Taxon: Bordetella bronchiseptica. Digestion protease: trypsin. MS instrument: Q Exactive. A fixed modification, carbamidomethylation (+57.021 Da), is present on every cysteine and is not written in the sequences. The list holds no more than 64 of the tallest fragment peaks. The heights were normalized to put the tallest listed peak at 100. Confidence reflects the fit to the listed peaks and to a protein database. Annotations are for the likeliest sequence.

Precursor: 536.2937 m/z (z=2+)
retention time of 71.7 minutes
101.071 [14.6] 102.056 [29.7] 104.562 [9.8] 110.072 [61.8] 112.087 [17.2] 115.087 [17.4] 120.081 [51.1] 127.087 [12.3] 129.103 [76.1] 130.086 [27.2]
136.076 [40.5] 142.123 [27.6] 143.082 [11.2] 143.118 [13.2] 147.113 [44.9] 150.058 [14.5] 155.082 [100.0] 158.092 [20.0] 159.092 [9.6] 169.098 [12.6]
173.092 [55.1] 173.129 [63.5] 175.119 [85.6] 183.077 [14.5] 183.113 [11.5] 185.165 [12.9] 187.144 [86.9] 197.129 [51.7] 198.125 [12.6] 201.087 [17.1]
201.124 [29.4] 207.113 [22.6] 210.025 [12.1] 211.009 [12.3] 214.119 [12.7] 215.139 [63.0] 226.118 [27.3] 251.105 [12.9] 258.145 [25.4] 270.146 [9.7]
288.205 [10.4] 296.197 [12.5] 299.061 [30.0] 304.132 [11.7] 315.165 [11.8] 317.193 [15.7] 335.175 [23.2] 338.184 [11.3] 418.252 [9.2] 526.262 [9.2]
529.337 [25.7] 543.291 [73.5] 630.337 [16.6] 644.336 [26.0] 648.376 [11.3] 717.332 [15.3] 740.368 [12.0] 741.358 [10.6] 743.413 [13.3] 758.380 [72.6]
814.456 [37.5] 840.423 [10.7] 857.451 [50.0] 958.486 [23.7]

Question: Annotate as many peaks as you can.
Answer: 175.119: y1+, 317.193: y3+, 543.291: y5+, 644.336: y6+, 758.380: y7+, 857.451: y8+, 215.139: b2+, 158.092: y1-NH3+, 526.262: y5-NH3+, 740.368: y7-H2O+, 741.358: y7-NH3+, 840.423: y8-NH3+, 197.129: b2-H2O+, 296.197: b3-H2O+, 187.144: a2+, 315.165: int TVN, 102.056: imm E, 112.087: imm R-NH3

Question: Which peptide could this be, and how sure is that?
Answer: ITVNTPEAAR
How sure: secure

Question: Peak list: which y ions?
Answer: y1, y3, y5, y6, y7 and y8.